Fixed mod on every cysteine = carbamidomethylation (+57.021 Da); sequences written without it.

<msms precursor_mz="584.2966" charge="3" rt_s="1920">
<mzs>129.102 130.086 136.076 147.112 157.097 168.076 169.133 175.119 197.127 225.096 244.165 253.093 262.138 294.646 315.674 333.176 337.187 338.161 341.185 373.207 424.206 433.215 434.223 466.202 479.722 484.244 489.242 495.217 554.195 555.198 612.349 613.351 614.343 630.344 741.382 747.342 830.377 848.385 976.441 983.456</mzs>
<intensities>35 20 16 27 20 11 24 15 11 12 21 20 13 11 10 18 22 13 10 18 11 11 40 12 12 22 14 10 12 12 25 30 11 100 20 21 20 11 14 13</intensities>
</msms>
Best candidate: QGPVSHSATQQPVTADK [very likely]
Molecular formula: C73H119N23O27; Monoisotopic mass: 1749.8646 Da; Precursor mass error: +1.9 ppm; Bond coverage: 6 of 16; Protein match: WW domain-containing adapter protein with coiled-coil (Wac, Q924H7); Protein's organism: Mus musculus; Order not fixed by the main ion series: Q1-T9, P12-V13
Peak labels: 147.112 is y1, 262.138 is y2, 333.176 is y3, 434.223 is y4, 630.344 is y6, 315.674 is y6^2, 433.215 is b9^2, 129.102 is y1-H2O, 130.086 is y1-NH3, 741.382 is y7-NH3, 168.076 is b2-H2O, 294.646 is b6-H2O^2, 338.161 is b7-H2O^2, 747.342 is b8-NH3, 848.385 is b9-NH3, 424.206 is b9-H2O^2, 976.441 is b10-NH3, 169.133 is int. PV-CO, 197.127 is int. PV, 225.096 is int. SH

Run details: The specimen is from Mus musculus. Experimental condition: strain: Pkd1 flox/flox; Pax8rtTA; TetOCre; material: primary kidney cell culture; extract: anti-Anks3 immunoprecipitate, 75 kDa gel band. Protease: trypsin. The measurements were made on Q Exactive Plus.